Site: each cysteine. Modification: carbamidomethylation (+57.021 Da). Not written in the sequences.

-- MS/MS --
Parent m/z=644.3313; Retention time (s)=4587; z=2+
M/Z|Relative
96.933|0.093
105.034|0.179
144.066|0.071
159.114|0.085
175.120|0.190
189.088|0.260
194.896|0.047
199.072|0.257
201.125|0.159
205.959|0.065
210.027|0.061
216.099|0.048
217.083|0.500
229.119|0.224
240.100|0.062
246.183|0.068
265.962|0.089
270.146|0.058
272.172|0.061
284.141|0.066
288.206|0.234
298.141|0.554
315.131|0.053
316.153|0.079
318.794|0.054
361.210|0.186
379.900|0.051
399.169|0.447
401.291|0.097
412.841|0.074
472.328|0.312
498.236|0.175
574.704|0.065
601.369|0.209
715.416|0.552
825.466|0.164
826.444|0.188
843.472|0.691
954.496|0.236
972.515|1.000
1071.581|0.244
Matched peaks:
972.515: y8
843.472: y7
298.141: b3-H2O
715.416: y6
217.083: b2
472.328: y4
189.088: a2
199.072: b2-H2O
1071.581: y9
954.496: y8-H2O
288.206: y2
229.119: internal VE
601.369: y5
175.120: y1
826.444: y7-NH3
825.466: y7-H2O
201.125: internal TV
401.291: y3
316.153: b3
315.131: internal NEA
Best candidate: DTVEQNEALLR
ID confidence: firm
Theoretical neutral mass: 1286.6466 Da; Explained intensity: 75%; Cleavages seen: 9 of 10; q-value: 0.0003; Precursor neutral mass: 1286.648 Da; Order not shown by the fragments: D1-T2

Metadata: The study's record names Leishmania tarentolae and Trypanosoma cruzi strain CL Brener. Digestion was done with trypsin. Note that the instrument was Q Exactive.